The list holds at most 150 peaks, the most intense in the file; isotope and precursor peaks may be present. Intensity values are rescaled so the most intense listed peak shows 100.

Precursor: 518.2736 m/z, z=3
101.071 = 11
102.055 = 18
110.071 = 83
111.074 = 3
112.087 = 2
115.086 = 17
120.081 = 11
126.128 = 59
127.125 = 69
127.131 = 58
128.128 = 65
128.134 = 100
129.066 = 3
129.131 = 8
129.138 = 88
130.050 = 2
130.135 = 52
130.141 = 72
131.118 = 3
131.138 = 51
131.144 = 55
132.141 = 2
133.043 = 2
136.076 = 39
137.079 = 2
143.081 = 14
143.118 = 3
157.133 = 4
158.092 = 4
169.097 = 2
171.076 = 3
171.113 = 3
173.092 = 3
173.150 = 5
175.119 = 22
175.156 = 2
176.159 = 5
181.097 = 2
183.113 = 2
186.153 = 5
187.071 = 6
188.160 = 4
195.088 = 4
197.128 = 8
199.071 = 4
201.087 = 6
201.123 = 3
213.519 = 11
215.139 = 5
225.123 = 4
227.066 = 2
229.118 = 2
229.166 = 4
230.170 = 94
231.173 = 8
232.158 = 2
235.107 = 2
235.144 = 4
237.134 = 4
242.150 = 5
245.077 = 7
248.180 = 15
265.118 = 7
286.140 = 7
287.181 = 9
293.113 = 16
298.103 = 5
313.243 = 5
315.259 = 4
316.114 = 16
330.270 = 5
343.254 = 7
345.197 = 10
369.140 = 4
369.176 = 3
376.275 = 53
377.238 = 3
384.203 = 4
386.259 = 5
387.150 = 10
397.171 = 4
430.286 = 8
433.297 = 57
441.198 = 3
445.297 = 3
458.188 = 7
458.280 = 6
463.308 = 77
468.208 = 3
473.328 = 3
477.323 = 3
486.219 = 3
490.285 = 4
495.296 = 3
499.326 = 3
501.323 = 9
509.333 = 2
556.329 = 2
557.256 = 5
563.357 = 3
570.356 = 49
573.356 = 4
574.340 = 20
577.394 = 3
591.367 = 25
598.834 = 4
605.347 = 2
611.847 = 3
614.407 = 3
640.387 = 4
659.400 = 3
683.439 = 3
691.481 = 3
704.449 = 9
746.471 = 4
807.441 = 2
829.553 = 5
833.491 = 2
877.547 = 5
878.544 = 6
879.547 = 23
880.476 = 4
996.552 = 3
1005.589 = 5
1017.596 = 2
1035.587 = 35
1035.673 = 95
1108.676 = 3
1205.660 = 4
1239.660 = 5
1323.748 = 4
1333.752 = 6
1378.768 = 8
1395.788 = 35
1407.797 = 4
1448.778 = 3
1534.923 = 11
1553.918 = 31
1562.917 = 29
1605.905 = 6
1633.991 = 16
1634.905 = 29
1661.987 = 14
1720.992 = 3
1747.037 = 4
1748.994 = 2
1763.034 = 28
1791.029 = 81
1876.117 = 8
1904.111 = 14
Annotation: y1 +K[+229.1629] = 376.275 | y2 +S = 463.308 | y2++ = 232.158 | y3 +Q = 591.367 | y4 +L = 704.449 | y5 +E = 833.491 | y6 +Y = 996.552 | b2 +AA = 143.081 | b4 +ED = 387.150 | b5 +A = 458.188 | b6 +V = 557.256 | y2-H2O = 445.297 | y3-H2O = 573.356 | y3-NH3 = 574.340 | y3-H2O++ = 287.181 | b4-H2O = 369.140 | a2 = 115.086 | internal DAV = 286.140 | internal AED-H2O = 298.103 | internal AED = 316.114 | Q immonium = 101.071 | E immonium = 102.055 | Y immonium = 136.076 | cleaved tag = 230.170 | reporter = 126.128 | reporter = 127.125 | reporter = 127.131 | reporter = 128.128 | reporter = 128.134 | reporter = 129.131 | reporter = 129.138 | reporter = 130.135 | reporter = 130.141 | reporter = 131.138 | reporter = 131.144 | reporter M+1 = 132.141 | Y immonium M+1 = 137.079 | cleaved tag M+1 = 231.173
Match: AAEDAVYELQSK[+229.1629]
ID confidence: confident, 99%
Formula: C65[13C]4H110N15[15N]O24
Monoisotopic mass: 1551.7983 Da
Precursor error: +0.4 ppm
Cleavages seen: 9 of 11
Protein: Envoplakin (EVPL, Q92817)
Position in protein: 1346-1357
Order not shown by the fragments: E3-D4

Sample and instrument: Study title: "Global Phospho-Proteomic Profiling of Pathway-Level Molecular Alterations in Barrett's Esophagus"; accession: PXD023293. Derived from Homo sapiens. Sample conditions: material: esophageal biopsy; multiplexed: Barrett's esophagus, paired adjacent normal and non-Barrett's control biopsies. Proteins were cut into peptides with trypsin. The experiment used Q Exactive HF-X as its mass spectrometer. Peaks come from MaxQuant's processed lists, in which most multiply charged fragments are given as 1+.